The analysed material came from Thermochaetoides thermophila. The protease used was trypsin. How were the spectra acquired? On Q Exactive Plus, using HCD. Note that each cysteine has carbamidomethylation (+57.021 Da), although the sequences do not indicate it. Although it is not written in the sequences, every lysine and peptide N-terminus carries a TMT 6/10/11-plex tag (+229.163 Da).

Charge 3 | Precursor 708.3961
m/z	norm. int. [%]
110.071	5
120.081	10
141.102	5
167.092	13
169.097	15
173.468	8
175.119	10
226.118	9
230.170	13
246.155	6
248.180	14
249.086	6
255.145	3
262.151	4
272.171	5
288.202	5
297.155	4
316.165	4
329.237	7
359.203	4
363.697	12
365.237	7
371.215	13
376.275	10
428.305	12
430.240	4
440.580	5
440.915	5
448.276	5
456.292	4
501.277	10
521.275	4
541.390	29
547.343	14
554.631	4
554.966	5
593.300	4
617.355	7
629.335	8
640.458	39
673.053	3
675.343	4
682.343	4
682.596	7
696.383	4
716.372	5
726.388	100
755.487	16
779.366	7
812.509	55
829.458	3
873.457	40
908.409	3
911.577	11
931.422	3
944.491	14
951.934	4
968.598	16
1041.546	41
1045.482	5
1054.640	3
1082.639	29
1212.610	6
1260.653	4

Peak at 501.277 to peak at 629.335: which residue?
Gap 128.058: glutamine (Q), residue mass 128.059.

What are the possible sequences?
  VVLVN[Deamidated]GVGNPAFPQAASPR - confident, 99%

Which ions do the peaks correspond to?
726.388 → y7+
812.509 → b6+
1041.546 → y10+
873.457 → y8+
640.458 → b4+
541.390 → b3+
1082.639 → b9+
755.487 → b5+
968.598 → b8+
169.097 → internal PA
944.491 → y9+
230.170 → cleaved tag
363.697 → y7++
428.305 → b2+
911.577 → b7+
120.081 → imm. F
175.119 → y1+
501.277 → y5+
226.118 → internal PQ
629.335 → y6+
329.237 → b1+
1212.610 → y12+
141.102 → internal PA-CO
272.171 → y2+
316.165 → internal PAF
359.203 → y3+
430.240 → y4+
297.155 → internal PQA
521.275 → y10++
1054.640 → a9+
255.145 → y2-NH3+

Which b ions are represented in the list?
b1, b2, b3, b4, b5, b6, b7, b8 and b9.

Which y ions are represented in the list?
y1, y2, y3, y4, y5, y6, y7, y8, y9, y10 and y12.

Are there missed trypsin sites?
Zero.

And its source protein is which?
Rhodanese domain-containing protein (CTHT_0072010, G0SFT0, Chaetomium thermophilum), residues 131 to 149.